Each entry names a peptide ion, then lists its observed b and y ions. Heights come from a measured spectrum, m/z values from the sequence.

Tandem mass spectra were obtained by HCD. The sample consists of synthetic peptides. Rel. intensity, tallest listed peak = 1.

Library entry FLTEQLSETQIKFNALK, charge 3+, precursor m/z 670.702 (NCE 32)
147.113 (0.56) = y1,
260.197 (0.28) = y2,
261.160 (0.84) = b2,
331.234 (0.06) = y3,
362.207 (0.15) = b3,
445.277 (0.09) = y4,
491.250 (0.08) = b4,
531.819 (0.10) = y9++,
592.345 (0.19) = y5,
596.340 (0.12) = y10++,
639.856 (0.63) = y11++,
696.398 (0.53) = y12++,
720.440 (0.26) = y6,
760.428 (0.49) = y13++,
783.414 (0.13) = b13++,
819.425 (0.29) = b7,
824.949 (0.32) = y14++,
833.524 (0.17) = y7,
875.473 (1.00) = y15++,
932.015 (0.14) = y16++,
932.496 (0.16) = b16++,
1062.631 (0.12) = y9,
1278.705 (0.33) = y11,
1391.789 (0.12) = y12

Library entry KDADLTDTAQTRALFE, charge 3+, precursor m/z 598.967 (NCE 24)
148.060 (0.49) = y1,
295.129 (0.46) = y2,
322.666 (0.01) = b6++,
430.193 (0.02) = b4,
430.703 (0.06) = b8++,
432.732 (0.03) = y7++,
466.222 (0.03) = b9++,
479.250 (0.02) = y4,
518.775 (0.02) = y9++,
543.277 (0.05) = b5,
576.288 (0.02) = y10++,
580.775 (0.02) = b11++,
635.351 (0.04) = y5,
644.325 (0.04) = b6,
658.826 (0.08) = b12++,
694.344 (0.23) = b13++,
736.399 (0.14) = y6,
750.886 (1.00) = b14++,
759.352 (0.10) = b7,
824.420 (0.51) = b15++,
833.900 (0.02) = y15++,
860.400 (0.08) = b8,
864.457 (0.22) = y7,
931.437 (0.04) = b9,
935.495 (0.03) = y8

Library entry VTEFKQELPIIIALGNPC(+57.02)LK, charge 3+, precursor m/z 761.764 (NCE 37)
147.113 (0.25) = y1,
201.123 (0.31) = b2,
260.197 (0.07) = y2,
330.166 (0.07) = b3,
420.228 (0.08) = y3,
477.234 (0.08) = b4,
517.280 (1.00) = y4,
536.787 (0.31) = b9++,
593.329 (0.09) = b10++,
631.323 (0.12) = y5,
688.345 (0.88) = y6,
801.429 (0.48) = y7,
862.430 (0.23) = b7,
872.466 (0.58) = y8,
975.515 (0.62) = b8,
985.550 (0.24) = y9,
1098.634 (0.13) = y10,
1185.651 (0.45) = b10,
1298.735 (0.15) = b11

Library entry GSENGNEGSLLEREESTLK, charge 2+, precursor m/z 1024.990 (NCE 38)
145.061 (0.19) = b2,
147.113 (1.00) = y1,
260.197 (0.71) = y2,
274.103 (0.12) = b3,
361.245 (0.26) = y3,
388.146 (0.14) = b4,
445.168 (0.22) = b5,
448.277 (0.45) = y4,
577.319 (0.17) = y5,
706.362 (0.06) = y6,
831.421 (0.16) = y15++,
862.463 (0.50) = y7,
888.442 (0.10) = y16++,
991.505 (0.41) = y8,
996.479 (0.04) = y18++,
1104.589 (0.49) = y9,
1217.674 (0.36) = y10,
1304.706 (0.30) = y11,
1361.727 (0.98) = y12,
1490.770 (0.30) = y13,
1601.704 (0.06) = b15,
1604.813 (0.06) = y14,
1661.834 (0.17) = y15

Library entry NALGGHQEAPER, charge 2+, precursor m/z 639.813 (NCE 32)
175.119 (0.22) = y1,
186.087 (0.63) = b2,
299.171 (0.30) = b3,
356.193 (0.03) = b4,
401.214 (0.28) = y3,
433.709 (0.19) = y7++,
462.220 (0.11) = y8++,
472.251 (0.30) = y4,
490.731 (0.36) = y9++,
547.273 (0.69) = y10++,
550.273 (0.12) = b6,
582.791 (0.22) = y11++,
601.294 (0.25) = y5,
678.332 (0.07) = b7,
729.353 (0.35) = y6,
807.374 (0.08) = b8,
866.411 (0.15) = y7,
878.411 (0.10) = b9,
923.433 (0.23) = y8,
980.454 (1.00) = y9,
1093.538 (0.26) = y10,
1104.507 (0.02) = b11,
1164.576 (0.02) = y11

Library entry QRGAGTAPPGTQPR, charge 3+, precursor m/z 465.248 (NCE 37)
175.119 (0.03) = y1,
251.143 (0.01) = y4++,
272.172 (0.06) = y2,
285.167 (0.04) = b2,
286.151 (0.01) = b6++,
328.180 (0.23) = y6++,
342.188 (0.01) = b3,
376.706 (0.21) = y7++,
400.230 (0.02) = y3,
413.226 (0.01) = b4,
470.247 (0.03) = b5,
501.278 (0.04) = y4,
555.289 (0.01) = y12++,
558.299 (0.23) = y5,
571.295 (0.17) = b6,
642.332 (0.36) = b7,
655.352 (1.00) = y6,
752.405 (0.17) = y7,
823.442 (0.01) = y8

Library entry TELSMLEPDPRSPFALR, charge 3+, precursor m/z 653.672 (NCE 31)
175.119 (0.05) = y1,
231.098 (0.25) = b2,
288.203 (0.01) = y2,
344.182 (0.02) = b3,
431.214 (0.01) = b4,
472.277 (1.00) = y8++,
578.317 (0.07) = y10++,
642.838 (0.05) = y11++,
699.380 (0.15) = y12++,
764.901 (0.12) = y13++,
808.417 (0.35) = y14++,
864.959 (0.31) = y15++,
943.547 (0.03) = y8

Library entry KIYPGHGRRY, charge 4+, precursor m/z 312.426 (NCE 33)
230.126 (0.06) = y5+++,
276.156 (0.18) = y4++,
281.484 (0.05) = y7+++,
338.182 (0.06) = y2,
344.686 (0.31) = y5++,
373.196 (0.55) = y6++,
405.250 (0.10) = b3,
421.723 (1.00) = y7++,
503.254 (0.11) = y8++

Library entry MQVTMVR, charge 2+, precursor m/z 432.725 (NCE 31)
175.119 (0.14) = y1,
253.641 (0.02) = y4++,
260.106 (0.35) = b2,
274.187 (0.05) = y2,
359.175 (0.02) = b3,
367.205 (0.02) = y6++,
405.228 (0.08) = y3,
506.276 (0.47) = y4,
605.344 (1.00) = y5,
733.403 (0.29) = y6